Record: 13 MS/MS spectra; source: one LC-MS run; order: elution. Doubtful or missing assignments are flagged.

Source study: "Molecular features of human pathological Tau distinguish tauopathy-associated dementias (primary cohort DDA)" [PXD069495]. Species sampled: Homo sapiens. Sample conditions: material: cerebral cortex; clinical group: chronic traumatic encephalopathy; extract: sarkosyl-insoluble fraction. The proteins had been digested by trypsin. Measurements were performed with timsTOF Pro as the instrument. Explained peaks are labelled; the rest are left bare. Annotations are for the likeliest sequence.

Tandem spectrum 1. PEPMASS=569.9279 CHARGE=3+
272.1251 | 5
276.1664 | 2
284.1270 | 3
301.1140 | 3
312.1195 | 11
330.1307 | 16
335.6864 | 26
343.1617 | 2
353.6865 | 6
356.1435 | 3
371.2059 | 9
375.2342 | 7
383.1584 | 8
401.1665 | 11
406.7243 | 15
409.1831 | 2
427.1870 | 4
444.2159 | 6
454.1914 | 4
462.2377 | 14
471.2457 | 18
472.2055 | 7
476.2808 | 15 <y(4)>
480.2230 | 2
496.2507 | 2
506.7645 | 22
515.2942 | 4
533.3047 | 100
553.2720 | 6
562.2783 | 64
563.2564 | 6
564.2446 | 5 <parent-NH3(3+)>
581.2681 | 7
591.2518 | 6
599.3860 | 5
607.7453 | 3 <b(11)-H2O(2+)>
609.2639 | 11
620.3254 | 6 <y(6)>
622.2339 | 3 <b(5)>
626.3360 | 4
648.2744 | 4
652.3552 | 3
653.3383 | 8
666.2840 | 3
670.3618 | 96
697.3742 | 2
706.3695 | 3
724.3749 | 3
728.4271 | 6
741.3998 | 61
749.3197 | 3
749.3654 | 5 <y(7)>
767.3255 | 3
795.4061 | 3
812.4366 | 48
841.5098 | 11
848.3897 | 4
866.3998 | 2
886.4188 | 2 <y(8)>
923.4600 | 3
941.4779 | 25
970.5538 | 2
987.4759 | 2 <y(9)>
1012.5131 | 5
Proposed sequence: S(-h2o)YSC(pam)QVTHEGSTVEK, unlikely, 20%; else SYS(-h2o)C(pam)QVTHEGSTVEK, unlikely, 20%
Too few site-determining ions to place the modification firmly.

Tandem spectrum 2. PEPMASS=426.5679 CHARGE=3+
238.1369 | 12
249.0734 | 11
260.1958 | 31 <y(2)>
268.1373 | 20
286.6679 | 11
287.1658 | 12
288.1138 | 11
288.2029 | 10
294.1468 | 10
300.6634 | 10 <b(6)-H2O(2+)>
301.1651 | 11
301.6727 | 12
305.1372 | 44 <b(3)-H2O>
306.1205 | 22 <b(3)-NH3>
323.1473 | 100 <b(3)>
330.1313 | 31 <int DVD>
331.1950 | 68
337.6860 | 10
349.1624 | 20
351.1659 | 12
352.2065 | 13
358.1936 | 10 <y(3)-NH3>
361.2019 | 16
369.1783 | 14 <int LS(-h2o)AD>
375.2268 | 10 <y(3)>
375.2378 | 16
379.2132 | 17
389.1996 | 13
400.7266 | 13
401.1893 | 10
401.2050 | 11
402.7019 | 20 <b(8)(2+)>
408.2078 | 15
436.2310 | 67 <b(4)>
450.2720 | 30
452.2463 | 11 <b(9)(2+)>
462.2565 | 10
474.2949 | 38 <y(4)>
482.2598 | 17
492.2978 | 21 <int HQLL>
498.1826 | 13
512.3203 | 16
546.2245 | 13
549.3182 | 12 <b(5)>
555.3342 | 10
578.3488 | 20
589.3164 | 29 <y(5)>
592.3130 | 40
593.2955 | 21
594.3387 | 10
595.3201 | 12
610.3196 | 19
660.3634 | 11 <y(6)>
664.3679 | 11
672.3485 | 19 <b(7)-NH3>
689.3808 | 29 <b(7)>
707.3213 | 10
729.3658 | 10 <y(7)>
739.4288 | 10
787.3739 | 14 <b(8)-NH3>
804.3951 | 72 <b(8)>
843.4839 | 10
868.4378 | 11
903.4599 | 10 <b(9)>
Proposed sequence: GHQLLS(-h2o)ADVDIK, probable, 90%
Chemical formula: C56H92N16O18; Precursor mass error: +3.4 ppm; Explained intensity: 50%; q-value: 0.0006; Residues whose order the peaks leave open: G1-Q3, I11-K12

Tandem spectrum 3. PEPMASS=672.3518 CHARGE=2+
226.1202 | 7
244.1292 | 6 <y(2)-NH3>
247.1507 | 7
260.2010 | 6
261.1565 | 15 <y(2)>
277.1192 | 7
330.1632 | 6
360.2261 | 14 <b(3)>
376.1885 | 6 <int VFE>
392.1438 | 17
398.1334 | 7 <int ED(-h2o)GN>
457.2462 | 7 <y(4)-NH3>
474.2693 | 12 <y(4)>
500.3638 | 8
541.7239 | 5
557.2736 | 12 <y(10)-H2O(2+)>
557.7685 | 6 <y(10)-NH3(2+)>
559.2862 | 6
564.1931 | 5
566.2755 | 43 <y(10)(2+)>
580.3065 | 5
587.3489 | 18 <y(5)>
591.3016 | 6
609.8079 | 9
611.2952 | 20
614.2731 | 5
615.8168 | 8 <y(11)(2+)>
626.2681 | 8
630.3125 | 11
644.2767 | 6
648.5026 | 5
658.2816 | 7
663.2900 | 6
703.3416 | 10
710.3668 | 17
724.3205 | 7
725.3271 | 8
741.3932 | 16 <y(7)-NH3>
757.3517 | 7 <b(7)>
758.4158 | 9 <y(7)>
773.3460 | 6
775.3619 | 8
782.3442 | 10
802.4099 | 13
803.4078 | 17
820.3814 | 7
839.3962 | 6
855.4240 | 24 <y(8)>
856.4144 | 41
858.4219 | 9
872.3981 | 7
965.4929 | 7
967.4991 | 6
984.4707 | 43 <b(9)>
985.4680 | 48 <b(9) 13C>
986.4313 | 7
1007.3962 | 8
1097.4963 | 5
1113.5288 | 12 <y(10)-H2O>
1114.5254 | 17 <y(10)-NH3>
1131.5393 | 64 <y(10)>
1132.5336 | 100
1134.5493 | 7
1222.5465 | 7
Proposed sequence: IVFED(-h2o)GNINVNK, probable, 85%
Chemical formula: C60H94N16O19; Precursor mass error: +0.7 ppm; Explained intensity: 45%; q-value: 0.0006; Residues whose order the peaks leave open: G6-N7, N11-K12

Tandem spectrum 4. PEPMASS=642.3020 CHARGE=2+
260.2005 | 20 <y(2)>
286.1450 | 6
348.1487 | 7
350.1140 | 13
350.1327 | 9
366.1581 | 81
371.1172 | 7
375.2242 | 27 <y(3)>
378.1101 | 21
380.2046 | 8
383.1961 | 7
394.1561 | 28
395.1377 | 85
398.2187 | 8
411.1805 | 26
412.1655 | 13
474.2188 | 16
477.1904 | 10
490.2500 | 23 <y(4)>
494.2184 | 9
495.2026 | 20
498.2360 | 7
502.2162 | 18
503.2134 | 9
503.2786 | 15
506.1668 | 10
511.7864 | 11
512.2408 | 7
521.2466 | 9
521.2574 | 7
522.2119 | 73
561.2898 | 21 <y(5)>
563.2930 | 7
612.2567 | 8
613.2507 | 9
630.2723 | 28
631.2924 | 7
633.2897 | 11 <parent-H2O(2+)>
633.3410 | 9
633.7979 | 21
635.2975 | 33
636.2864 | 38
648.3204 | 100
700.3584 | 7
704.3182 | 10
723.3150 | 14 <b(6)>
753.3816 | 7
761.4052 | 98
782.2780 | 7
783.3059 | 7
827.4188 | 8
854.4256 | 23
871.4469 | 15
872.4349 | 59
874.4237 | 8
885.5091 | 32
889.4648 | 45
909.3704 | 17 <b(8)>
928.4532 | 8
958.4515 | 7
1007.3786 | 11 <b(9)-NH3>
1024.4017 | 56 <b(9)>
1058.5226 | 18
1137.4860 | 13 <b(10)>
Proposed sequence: FQFQGDADDLK, probable, 95%
Chemical formula: C57H82N14O20; Precursor mass error: +5.0 ppm; Explained intensity: 15%; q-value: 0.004; Residues whose order the peaks leave open: F1-D6

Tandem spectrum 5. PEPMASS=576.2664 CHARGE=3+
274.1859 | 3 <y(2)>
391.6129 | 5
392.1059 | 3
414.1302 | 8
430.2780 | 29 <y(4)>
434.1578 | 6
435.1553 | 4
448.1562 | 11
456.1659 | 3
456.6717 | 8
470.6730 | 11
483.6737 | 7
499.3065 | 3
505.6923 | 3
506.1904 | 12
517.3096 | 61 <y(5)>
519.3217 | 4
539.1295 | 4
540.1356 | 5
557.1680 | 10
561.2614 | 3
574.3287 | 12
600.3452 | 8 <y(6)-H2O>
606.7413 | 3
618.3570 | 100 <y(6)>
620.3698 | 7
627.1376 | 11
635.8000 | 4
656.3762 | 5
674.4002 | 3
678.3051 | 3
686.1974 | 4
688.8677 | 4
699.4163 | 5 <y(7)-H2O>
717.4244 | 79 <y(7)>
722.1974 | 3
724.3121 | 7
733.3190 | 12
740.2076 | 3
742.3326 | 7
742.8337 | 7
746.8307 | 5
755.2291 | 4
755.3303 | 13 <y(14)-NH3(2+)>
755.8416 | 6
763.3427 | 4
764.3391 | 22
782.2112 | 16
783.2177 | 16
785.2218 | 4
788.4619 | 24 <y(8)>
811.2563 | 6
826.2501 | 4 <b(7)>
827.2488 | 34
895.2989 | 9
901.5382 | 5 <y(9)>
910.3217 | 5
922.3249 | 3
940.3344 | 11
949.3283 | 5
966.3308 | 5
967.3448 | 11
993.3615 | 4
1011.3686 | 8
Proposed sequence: TVEEAENIAVTSGVVR + an iron(III) ion in place of three protons (+52.911 Da) (site open), possible, 40%

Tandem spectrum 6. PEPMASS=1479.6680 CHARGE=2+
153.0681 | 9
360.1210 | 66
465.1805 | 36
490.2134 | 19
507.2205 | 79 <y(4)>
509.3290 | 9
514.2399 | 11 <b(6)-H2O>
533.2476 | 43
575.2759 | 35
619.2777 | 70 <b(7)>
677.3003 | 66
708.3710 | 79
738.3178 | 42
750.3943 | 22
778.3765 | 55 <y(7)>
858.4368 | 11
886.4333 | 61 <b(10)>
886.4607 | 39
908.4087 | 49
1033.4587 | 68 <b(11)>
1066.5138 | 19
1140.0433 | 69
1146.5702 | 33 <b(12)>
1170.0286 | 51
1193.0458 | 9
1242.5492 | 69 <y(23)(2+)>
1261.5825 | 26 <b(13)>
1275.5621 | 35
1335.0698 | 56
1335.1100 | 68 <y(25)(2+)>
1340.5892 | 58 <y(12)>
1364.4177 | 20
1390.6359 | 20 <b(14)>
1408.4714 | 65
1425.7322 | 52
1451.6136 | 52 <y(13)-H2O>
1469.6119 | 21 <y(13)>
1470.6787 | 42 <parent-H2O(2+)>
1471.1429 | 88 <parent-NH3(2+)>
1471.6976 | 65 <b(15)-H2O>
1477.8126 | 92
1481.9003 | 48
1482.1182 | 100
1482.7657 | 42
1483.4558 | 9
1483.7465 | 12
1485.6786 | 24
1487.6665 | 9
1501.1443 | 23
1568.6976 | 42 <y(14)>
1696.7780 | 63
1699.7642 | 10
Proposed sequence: AAFGQGSGPIM(ox)LDEVQ(deam)C(pam)TGTEASLADC(pam)K, likely, 70%; else AAFGQGSGPIM(ox)LDEVQC(pam)TGTEASLADC(pam)K selected as M+1, unlikely, 15%
The 1 Da shift has two readings: isotope or deamidation.

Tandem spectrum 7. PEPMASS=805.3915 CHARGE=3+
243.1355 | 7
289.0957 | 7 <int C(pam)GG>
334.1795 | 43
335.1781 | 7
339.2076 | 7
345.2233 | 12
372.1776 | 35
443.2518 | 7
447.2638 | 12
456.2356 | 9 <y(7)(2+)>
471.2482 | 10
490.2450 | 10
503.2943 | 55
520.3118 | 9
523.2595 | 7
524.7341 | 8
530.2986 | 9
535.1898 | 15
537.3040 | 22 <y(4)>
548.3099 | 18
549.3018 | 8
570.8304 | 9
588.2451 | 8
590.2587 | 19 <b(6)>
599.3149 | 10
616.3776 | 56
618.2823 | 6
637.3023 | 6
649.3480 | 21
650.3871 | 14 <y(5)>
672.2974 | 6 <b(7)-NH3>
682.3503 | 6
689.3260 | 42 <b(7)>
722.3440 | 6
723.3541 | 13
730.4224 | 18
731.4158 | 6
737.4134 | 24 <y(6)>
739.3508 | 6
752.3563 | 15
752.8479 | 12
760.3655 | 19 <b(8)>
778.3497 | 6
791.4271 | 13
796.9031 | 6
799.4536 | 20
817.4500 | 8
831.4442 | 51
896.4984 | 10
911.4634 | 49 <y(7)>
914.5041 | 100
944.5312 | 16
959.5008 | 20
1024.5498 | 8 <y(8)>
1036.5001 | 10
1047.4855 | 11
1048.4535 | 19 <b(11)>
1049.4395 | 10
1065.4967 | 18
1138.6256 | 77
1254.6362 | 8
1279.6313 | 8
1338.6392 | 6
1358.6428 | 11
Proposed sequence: APSGNYVAC(pam)GGLDNIC(pam)SIYNLK, probable, 90%
Chemical formula: C104H164N28O34S2; Precursor mass error: +5.0 ppm; Explained intensity: 21%; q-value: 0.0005; Residues whose order the peaks leave open: A1-Y6, C9-G11, L12-N14, Y19-K22

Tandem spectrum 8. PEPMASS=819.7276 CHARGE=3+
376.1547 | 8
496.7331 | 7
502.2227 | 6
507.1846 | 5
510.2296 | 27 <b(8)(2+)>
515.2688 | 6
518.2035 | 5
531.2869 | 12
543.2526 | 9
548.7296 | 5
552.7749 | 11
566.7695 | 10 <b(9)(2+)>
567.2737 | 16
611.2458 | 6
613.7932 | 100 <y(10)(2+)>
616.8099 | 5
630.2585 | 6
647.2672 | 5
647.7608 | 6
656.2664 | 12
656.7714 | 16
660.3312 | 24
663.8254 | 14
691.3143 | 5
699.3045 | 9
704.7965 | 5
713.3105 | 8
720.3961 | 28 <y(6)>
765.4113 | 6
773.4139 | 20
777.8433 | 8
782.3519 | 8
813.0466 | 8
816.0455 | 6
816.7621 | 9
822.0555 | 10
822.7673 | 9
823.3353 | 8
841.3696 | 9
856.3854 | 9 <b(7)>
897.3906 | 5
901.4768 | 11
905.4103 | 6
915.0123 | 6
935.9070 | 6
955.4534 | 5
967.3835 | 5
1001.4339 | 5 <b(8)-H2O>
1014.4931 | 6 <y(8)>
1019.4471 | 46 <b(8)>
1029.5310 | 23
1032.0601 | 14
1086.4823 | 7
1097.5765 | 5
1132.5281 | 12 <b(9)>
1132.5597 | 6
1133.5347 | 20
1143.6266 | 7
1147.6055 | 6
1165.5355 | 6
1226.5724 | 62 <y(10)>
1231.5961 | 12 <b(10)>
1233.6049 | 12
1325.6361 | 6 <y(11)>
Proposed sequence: (fo)-MDLEKPNYIVPDYMPVVYDK, unlikely, 30%

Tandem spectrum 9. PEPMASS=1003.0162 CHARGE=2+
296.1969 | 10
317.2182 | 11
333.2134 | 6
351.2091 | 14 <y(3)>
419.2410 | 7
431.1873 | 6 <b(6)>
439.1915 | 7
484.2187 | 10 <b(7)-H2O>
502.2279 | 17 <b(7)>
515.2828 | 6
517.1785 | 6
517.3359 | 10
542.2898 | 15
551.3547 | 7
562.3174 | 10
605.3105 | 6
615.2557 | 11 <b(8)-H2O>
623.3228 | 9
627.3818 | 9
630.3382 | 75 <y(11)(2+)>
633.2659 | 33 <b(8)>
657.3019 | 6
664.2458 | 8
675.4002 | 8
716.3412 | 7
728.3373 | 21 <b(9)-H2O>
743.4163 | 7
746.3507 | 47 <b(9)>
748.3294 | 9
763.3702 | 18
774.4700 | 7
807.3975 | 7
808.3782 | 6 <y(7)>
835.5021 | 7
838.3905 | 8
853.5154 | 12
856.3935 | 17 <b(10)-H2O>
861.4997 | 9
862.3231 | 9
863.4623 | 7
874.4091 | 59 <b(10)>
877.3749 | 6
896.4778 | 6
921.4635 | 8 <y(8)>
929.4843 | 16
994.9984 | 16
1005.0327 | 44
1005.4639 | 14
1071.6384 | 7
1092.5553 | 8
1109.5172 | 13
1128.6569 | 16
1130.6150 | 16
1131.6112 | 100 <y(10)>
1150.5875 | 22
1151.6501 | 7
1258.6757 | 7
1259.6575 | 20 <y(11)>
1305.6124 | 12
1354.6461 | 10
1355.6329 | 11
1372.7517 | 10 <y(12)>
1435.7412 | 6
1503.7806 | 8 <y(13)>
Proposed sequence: AGGSASAMLQPLLDN(deam)QVGFK, likely, 70%; else AGGSASAMLQPLLDNQ(deam)VGFK, unlikely, 10%
Too few site-determining ions to place the modification firmly.

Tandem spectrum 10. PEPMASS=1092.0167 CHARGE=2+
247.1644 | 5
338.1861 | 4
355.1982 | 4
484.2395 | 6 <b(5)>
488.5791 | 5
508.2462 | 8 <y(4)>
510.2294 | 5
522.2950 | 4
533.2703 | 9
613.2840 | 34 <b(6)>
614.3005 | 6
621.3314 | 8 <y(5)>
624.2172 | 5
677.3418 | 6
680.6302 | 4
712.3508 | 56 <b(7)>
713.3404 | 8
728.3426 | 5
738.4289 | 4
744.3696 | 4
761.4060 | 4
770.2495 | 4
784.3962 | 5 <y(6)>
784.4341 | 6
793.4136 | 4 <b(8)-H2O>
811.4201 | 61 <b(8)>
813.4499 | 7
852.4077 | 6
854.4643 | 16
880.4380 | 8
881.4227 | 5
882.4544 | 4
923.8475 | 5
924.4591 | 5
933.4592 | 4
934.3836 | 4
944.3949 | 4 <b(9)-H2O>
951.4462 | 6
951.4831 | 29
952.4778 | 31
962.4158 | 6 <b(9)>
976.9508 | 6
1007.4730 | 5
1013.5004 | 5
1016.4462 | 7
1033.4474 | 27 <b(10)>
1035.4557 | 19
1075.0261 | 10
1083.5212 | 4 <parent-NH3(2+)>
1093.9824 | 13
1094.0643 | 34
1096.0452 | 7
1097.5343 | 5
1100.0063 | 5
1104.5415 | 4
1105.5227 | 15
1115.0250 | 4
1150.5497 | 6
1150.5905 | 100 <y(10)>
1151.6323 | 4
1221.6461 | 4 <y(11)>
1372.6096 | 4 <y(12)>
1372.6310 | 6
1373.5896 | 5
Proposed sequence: VPADTEVVC(triox)APPTAYIDFAR, possible, 40%

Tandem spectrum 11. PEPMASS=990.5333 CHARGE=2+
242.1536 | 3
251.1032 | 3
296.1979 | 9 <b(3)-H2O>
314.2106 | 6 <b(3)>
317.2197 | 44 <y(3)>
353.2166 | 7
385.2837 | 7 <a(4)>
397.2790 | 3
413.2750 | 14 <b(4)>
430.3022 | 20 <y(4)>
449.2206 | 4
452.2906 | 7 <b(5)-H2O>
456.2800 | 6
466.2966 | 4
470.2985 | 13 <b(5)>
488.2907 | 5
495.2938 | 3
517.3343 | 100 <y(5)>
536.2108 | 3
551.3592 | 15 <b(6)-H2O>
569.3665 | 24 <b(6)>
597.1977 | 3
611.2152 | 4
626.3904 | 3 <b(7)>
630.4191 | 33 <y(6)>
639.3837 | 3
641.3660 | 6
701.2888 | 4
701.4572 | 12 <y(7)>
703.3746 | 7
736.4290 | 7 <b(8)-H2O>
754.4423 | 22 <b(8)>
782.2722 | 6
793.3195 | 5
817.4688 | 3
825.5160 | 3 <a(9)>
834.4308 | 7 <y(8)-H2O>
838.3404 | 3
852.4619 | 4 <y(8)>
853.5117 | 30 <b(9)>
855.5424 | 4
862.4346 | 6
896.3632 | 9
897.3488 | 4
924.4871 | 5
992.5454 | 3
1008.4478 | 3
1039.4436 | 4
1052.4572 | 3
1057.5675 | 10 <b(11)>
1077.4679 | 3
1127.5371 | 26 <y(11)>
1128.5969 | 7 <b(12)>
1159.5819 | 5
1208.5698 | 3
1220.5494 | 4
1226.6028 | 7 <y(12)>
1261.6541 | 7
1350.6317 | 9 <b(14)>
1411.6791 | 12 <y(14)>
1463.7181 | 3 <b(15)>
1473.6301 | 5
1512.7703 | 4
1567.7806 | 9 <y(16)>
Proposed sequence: ITVVGVGQVGM(ox)AC(triox)AISILGK, probable, 90%
Chemical formula: C84H150N22O28S2; Precursor mass error: +4.5 ppm; Explained intensity: 74%; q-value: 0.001; Residues whose order the peaks leave open: I1-V3, G10-M11, L18-K20

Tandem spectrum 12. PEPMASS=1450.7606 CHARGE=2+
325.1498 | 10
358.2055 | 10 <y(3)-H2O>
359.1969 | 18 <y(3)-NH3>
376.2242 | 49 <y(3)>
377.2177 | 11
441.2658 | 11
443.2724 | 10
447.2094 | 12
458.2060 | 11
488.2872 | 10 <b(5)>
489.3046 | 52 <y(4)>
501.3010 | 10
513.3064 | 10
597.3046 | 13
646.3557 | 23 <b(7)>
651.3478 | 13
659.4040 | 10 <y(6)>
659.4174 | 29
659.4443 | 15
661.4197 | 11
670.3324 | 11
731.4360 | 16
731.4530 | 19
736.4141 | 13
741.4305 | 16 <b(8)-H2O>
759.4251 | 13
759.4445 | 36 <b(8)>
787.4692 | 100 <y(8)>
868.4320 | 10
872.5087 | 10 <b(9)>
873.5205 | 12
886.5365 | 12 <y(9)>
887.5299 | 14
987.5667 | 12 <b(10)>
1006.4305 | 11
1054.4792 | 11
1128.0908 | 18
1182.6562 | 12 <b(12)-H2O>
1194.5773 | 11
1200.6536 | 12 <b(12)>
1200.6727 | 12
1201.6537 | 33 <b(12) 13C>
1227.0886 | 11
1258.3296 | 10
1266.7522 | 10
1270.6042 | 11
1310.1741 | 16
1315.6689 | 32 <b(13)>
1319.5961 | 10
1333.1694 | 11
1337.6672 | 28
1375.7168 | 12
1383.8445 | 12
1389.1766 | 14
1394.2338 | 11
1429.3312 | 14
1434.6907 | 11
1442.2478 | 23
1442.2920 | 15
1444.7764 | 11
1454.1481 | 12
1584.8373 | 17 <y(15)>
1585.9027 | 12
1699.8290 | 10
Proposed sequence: LLGFGSALLDNVDPNPENFVGAGIIQTK selected as M+1, likely, 65%; else LLGFGSALLDN(deam)VDPNPENFVGAGIIQTK, unlikely, 15%

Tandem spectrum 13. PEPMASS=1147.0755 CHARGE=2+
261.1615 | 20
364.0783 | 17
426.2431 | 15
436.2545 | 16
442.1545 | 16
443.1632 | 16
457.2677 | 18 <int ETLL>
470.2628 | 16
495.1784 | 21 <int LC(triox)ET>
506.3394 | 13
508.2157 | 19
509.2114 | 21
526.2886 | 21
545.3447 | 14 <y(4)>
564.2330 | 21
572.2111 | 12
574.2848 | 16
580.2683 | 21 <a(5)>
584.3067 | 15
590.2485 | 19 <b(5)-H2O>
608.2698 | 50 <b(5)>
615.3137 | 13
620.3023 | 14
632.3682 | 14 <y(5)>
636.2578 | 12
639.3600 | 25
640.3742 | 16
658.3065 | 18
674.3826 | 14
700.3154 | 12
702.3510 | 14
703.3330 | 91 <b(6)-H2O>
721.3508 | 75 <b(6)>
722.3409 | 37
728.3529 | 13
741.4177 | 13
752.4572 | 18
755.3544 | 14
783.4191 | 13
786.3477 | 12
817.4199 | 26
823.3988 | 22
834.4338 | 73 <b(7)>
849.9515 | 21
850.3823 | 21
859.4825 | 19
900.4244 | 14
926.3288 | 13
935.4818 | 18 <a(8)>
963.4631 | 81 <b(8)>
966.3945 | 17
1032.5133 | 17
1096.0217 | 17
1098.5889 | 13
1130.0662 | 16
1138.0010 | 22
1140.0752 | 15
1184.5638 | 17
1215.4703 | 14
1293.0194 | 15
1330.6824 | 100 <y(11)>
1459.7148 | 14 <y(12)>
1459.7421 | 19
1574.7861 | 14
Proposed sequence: LLC(triox)ETLLEPGC(pam)QLESLWVK, unlikely, 35%